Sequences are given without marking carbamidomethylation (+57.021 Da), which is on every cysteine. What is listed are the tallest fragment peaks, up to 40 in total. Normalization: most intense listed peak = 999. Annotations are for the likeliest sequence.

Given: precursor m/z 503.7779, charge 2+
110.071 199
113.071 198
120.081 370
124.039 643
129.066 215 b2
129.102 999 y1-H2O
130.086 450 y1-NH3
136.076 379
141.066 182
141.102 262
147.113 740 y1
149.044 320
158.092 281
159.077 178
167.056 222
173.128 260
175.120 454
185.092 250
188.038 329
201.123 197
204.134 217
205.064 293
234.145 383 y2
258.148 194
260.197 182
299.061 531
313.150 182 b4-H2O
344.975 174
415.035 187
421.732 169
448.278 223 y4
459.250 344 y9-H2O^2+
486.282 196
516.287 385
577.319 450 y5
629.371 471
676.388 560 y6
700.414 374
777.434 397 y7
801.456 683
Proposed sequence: AGTTVETLSK
Estimated confidence: 90%
Mods: none
Bond coverage: 7 of 9
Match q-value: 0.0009
Apparently also in the isolation window: GM(ox)TALNAGVR [z=2] - y1 175.120, b2 205.064, y5 516.287, y6 629.371, y7 700.414, y8 801.456

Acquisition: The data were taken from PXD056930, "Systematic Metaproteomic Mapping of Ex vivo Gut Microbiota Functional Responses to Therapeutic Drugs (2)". Sample conditions: organism: human gut metagenome; material: feces (ex vivo cultured gut microbiota). Peptides were generated by digestion with trypsin. These are HCD spectra acquired on Orbitrap Exploris 480.